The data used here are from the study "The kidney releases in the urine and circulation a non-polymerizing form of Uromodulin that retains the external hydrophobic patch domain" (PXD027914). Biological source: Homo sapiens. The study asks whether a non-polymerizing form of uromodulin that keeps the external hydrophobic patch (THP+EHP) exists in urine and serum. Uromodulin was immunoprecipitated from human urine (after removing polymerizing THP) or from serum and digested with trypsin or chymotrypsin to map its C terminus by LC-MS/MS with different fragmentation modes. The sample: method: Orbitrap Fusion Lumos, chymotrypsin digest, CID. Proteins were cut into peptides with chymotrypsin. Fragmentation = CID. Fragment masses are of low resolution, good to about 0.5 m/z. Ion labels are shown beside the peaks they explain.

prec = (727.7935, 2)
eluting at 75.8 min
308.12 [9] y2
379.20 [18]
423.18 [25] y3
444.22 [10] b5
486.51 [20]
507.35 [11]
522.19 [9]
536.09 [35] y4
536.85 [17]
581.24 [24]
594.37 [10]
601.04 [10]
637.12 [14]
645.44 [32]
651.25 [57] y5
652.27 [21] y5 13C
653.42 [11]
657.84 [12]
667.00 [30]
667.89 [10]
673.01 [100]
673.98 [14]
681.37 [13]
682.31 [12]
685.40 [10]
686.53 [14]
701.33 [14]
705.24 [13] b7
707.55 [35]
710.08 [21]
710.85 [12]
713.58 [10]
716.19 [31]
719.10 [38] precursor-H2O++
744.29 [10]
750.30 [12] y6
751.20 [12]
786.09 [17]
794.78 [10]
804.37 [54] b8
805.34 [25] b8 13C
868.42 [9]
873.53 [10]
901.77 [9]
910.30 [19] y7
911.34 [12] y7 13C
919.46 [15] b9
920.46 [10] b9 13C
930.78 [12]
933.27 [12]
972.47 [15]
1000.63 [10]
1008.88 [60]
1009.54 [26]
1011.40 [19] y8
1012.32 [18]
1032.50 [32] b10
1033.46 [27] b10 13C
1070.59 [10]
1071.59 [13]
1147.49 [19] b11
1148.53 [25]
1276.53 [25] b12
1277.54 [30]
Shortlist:
1. TGDGLTC[+57.0215]VDLDEC[+57.0215]	99%
Elemental formula: C56H91N15O26S2
Monoisotopic mass: 1453.5701 Da
Precursor mass error: +1.6 ppm
Bonds covered: 8 of 12
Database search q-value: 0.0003
From protein: Uromodulin (UMOD, P07911)
Protein positions: 57-69
Order taken from the database: T1-L5